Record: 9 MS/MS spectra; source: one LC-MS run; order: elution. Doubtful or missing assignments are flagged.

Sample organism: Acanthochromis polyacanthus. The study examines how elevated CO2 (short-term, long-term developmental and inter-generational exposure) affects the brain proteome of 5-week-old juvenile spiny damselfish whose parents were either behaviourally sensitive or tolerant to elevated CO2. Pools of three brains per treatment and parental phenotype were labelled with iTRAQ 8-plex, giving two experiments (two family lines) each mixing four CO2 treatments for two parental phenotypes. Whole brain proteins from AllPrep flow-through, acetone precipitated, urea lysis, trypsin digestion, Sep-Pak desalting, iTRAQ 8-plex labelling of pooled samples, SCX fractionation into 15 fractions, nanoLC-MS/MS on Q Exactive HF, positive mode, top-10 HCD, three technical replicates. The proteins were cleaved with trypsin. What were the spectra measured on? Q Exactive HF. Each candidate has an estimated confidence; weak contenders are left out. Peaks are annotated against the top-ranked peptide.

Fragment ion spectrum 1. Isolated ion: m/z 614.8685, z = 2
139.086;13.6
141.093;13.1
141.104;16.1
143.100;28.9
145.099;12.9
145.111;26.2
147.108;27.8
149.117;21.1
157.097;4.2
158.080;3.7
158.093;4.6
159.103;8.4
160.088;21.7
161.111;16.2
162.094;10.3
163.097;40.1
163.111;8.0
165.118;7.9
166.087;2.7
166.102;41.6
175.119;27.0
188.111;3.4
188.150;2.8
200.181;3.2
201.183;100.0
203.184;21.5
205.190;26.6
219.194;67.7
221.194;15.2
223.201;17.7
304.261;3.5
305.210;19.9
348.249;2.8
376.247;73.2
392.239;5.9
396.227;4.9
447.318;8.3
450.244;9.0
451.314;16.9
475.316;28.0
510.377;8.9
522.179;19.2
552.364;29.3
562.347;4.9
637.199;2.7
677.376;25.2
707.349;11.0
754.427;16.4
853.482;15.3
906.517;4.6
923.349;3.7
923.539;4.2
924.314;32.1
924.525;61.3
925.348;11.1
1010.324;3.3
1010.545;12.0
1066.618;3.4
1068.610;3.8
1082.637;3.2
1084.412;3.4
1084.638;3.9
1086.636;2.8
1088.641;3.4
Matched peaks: -
Likeliest peptide: none found

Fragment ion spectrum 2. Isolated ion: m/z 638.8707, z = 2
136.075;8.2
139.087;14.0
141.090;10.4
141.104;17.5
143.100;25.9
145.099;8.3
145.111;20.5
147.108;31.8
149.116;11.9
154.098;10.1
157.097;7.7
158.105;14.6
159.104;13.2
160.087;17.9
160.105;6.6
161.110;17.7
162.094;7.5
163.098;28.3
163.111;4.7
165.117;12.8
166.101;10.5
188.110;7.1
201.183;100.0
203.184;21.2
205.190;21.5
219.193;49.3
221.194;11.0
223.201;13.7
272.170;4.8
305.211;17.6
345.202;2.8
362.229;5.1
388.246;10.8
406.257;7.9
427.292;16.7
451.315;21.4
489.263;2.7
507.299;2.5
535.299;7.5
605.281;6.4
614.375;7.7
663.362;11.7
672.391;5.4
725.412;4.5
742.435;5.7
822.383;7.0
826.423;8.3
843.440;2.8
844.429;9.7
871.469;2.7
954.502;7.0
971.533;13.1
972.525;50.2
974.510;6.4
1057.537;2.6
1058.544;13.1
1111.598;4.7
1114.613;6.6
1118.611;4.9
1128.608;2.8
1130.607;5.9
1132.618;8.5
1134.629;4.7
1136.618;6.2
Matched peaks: -
Likeliest peptide: none found

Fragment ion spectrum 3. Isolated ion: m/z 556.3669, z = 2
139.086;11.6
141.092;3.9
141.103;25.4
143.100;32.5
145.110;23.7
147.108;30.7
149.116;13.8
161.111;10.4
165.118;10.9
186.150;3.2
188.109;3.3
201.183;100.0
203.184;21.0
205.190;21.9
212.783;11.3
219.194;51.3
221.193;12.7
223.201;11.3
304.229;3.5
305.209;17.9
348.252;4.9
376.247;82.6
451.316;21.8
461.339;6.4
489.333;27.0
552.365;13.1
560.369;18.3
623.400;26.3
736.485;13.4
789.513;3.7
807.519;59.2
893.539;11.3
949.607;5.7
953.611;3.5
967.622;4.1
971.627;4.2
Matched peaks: -
Likeliest peptide: unassigned

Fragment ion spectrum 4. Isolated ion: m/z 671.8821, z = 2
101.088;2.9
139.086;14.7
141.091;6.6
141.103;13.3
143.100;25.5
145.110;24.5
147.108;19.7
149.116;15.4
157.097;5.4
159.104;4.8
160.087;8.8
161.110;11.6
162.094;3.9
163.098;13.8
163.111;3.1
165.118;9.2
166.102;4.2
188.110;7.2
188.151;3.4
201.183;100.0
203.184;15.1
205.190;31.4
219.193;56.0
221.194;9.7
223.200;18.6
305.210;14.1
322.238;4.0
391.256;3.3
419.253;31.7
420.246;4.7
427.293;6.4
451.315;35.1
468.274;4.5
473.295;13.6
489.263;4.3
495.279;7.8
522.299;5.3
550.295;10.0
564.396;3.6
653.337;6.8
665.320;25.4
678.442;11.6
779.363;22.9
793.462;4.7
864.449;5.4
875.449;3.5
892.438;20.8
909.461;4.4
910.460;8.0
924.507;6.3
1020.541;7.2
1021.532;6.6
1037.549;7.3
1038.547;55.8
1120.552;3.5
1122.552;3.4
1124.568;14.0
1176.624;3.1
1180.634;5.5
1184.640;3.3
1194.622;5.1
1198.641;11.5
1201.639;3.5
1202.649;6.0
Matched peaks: -
Likeliest peptide: unidentified

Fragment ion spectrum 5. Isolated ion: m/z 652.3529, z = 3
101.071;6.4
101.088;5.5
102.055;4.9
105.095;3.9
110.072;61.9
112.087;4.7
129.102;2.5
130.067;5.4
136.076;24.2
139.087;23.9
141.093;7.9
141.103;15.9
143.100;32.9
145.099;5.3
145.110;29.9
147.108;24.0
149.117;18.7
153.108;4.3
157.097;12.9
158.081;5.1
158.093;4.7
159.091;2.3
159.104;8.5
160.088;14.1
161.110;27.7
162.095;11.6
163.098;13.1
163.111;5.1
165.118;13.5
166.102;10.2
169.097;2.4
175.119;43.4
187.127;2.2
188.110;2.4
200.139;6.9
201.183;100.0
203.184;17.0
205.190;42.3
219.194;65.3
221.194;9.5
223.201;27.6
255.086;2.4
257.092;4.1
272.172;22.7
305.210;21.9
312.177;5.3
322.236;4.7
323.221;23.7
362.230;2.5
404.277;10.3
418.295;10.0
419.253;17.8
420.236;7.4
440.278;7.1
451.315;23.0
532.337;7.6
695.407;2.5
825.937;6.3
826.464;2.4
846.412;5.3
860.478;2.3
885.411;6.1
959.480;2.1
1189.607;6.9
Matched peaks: -
Likeliest peptide: no reliable match

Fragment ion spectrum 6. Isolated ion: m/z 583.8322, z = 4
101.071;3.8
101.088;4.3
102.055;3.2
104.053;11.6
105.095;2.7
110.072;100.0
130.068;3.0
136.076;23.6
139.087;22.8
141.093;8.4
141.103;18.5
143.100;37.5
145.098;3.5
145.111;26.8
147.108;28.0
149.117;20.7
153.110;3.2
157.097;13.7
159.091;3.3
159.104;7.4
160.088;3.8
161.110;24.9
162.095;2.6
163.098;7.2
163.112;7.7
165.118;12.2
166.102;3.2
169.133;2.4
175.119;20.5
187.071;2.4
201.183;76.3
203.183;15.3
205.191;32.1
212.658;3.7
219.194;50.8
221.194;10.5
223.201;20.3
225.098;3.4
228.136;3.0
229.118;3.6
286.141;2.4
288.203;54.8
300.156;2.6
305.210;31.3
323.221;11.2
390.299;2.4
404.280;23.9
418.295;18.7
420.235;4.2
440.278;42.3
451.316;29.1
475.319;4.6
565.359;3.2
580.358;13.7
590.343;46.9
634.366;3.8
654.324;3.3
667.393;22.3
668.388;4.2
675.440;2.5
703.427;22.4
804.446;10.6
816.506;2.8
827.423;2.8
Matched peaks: -
Likeliest peptide: not identified

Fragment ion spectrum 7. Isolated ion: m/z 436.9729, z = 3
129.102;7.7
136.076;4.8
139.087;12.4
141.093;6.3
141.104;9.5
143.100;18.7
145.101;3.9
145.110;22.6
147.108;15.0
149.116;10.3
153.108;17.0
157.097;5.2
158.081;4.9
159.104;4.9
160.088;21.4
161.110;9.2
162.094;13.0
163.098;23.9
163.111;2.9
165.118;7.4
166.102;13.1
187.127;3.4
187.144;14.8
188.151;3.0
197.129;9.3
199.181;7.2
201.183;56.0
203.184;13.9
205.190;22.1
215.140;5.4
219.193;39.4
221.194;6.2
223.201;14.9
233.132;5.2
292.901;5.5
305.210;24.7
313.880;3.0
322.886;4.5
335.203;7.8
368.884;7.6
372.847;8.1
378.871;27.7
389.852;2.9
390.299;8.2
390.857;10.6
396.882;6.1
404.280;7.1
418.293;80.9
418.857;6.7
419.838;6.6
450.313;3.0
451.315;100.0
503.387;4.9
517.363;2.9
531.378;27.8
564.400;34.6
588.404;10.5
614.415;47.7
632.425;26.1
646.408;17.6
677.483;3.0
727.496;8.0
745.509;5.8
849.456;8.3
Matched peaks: -
Likeliest peptide: no peptide assigned

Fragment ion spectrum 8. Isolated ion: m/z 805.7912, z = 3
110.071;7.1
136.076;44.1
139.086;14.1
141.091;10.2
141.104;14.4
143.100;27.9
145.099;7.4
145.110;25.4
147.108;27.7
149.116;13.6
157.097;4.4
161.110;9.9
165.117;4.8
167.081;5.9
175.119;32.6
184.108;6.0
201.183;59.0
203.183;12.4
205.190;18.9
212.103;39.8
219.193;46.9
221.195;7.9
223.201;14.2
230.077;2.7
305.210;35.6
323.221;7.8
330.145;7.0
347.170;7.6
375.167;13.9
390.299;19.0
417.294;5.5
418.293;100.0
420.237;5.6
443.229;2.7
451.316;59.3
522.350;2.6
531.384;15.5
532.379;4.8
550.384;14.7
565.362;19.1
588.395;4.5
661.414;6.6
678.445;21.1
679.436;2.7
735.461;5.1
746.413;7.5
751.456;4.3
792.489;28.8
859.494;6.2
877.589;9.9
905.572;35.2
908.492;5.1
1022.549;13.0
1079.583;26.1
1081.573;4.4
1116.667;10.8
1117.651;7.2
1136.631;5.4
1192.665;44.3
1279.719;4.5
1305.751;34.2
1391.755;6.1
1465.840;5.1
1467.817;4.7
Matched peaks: -
Likeliest peptide: not identified

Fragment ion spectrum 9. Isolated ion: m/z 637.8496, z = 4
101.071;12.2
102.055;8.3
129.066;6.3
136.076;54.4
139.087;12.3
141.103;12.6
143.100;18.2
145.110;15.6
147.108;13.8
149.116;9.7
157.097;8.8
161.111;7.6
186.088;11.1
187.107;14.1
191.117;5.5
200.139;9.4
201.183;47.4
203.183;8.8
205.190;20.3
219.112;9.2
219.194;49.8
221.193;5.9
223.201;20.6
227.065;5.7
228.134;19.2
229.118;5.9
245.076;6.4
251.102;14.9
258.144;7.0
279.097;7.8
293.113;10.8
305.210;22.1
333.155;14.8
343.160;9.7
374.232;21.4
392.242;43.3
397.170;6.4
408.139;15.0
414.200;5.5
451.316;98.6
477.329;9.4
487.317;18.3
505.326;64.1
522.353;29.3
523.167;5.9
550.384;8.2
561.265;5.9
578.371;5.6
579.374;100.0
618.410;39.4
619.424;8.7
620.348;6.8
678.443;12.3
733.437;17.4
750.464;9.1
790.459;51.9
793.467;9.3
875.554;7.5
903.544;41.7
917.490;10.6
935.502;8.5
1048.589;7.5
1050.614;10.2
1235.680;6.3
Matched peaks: -
Likeliest peptide: unknown